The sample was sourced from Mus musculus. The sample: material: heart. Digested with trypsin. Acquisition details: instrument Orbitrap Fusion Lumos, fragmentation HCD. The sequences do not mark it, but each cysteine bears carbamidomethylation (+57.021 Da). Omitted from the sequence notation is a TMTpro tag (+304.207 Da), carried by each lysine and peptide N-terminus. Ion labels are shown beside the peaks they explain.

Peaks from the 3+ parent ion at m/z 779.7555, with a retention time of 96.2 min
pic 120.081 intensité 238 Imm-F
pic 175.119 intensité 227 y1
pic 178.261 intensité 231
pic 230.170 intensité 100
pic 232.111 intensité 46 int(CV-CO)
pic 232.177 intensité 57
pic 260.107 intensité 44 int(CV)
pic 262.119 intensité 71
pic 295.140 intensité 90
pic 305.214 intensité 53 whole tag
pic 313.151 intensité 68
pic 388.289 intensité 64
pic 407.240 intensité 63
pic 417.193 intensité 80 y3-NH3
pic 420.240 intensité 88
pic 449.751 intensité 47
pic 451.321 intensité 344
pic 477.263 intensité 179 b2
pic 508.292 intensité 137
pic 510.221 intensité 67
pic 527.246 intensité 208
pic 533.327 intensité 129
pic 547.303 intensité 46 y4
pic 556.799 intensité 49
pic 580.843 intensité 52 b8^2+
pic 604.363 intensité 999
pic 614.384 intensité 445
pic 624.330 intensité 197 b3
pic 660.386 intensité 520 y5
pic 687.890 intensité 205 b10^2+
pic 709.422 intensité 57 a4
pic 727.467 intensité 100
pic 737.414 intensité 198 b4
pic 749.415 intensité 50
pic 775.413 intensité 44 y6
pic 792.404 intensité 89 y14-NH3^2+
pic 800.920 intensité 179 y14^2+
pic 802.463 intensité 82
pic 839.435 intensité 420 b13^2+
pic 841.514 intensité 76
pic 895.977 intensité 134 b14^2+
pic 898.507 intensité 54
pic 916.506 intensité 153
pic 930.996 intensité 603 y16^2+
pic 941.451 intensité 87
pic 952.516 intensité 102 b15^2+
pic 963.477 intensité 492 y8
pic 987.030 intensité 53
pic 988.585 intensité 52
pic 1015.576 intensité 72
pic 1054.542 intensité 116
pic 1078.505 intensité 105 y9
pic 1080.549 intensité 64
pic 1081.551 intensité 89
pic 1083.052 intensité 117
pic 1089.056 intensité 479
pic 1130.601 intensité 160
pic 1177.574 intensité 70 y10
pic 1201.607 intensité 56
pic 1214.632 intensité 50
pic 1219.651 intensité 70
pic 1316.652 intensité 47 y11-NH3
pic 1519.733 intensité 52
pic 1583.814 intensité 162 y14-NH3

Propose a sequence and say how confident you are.
GDFIPGLRVDGMDILCVR
Assignment confidence: very high, 99%
Likely interfering peptide: DLAPTNVDFAFNLYK/3 at m/z 779.44, with y1 = 451.321, b2 = 533.327, b3 = 604.363, y2 = 614.384, y3 = 727.467, b5 = 802.463, y4 = 841.514, b6 = 916.506, y5 = 988.585, b7 = 1015.576, b8 = 1130.601